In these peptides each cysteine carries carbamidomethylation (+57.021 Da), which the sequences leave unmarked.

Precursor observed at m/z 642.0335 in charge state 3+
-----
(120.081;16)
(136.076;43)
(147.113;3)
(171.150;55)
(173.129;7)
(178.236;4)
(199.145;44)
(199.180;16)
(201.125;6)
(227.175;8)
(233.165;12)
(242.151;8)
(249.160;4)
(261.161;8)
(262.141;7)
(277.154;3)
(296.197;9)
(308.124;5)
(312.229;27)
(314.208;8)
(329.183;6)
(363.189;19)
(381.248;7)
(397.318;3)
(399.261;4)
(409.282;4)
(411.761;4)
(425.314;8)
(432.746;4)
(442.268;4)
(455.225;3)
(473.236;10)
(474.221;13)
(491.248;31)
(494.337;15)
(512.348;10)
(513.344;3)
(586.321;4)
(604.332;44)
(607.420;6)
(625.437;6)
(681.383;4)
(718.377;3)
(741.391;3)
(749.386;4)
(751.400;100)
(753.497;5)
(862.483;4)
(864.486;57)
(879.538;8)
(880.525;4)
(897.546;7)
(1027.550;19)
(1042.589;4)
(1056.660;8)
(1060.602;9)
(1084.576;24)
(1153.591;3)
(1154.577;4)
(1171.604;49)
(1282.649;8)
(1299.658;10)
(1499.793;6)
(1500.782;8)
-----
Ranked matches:
  VVLISLQSGYLFIQTDK [99%]
Mods: none
Calculated mass: 1923.0717 Da
Mass error: +3.6 ppm
Share of listed intensity explained: 92%
Backbone bonds with an ion: 15 of 16
From protein: Complement C3 (C3, Q2UVX4)
Species: Bos taurus
Order not fixed by the main ion series: none
Marked peaks: F immonium (120.081), Y immonium (136.076), y1 (147.113), a2 (171.150), internal IS-CO (173.129), b2 (199.145), internal LI-CO (199.180), internal IS (201.125), internal LI (227.175), internal LF-CO (233.165), internal LQ (242.151), internal YL-CO (249.160), internal LF (261.161), y2 (262.141), internal YL (277.154), internal LIS-H2O (296.197), internal SGY (308.124), b3 (312.229), internal LIS (314.208), internal SLQ (329.183), y3 (363.189), a4 (397.318), b4 (425.314), y7²⁺ (432.746), internal ISLQ (442.268), y4-H2O (473.236), y4-NH3 (474.221), y4 (491.248), b5-H2O (494.337), b5 (512.348), y5-H2O (586.321), y5 (604.332), b6-H2O (607.420), b6 (625.437), y13-H2O²⁺ (741.391), y6 (751.400), b7 (753.497), y7 (864.486), b9-H2O (879.538), b9-NH3 (880.525), b9 (897.546), y8 (1027.550), b10-H2O (1042.589), b10 (1060.602), y9 (1084.576), y10-H2O (1153.591), y10-NH3 (1154.577), y10 (1171.604), y11 (1299.658), y13 (1499.793)

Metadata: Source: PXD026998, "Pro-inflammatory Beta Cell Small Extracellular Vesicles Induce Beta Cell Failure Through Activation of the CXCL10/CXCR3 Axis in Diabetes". The analysed material came from Mus musculus. Sample details: strain: MIN6; material: small extracellular vesicles from beta cells. Digested with trypsin. Acquisition: HCD on Orbitrap Fusion Lumos.